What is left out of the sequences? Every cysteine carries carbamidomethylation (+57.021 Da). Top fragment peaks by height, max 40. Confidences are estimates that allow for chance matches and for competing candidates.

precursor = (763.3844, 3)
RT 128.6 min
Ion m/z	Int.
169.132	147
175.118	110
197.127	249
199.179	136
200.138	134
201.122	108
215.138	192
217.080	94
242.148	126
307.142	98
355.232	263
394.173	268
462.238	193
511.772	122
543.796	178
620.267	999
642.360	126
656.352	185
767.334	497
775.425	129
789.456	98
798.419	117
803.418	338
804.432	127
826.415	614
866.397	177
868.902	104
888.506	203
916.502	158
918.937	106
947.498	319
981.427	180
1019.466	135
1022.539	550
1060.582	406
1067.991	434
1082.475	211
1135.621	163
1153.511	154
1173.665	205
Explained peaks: 307.14 [y2 +CK], 394.17 [y3 +S], 620.27 [y5 +PE], 767.33 [y6 +F], 866.40 [y7 +V], 981.43 [y8 +D], 1082.48 [y9 +T], 1153.51 [y10 +A], 826.42 [b7], 462.24 [b8++ +P], 1022.54 [b9 +V], 511.77 [b9++], 1135.62 [b10 +I], 200.14 [a2], 798.42 [a7], 169.13 [internal-PV-CO], 197.13 [internal-PV], 217.08 [internal-TD], 242.15 [internal-LQ], 355.23 [internal-LLQ]
Putative peptide: NLLQHGYPVIATDVFPESCK
Reliability: 99%
Chemical formula: C103H158N26O31S; Theoretical neutral mass: 2287.1307 Da; Share of listed intensity explained: 59%; Bonds covered: 11 of 19; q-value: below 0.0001; Protein's organism: Sparus aurata

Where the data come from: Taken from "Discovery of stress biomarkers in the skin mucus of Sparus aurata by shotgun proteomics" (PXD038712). The sample was sourced from Sparus aurata. Sample details: material: skin mucus; treatment: hypoxia. Digestion: trypsin. Which instrument? Q Exactive.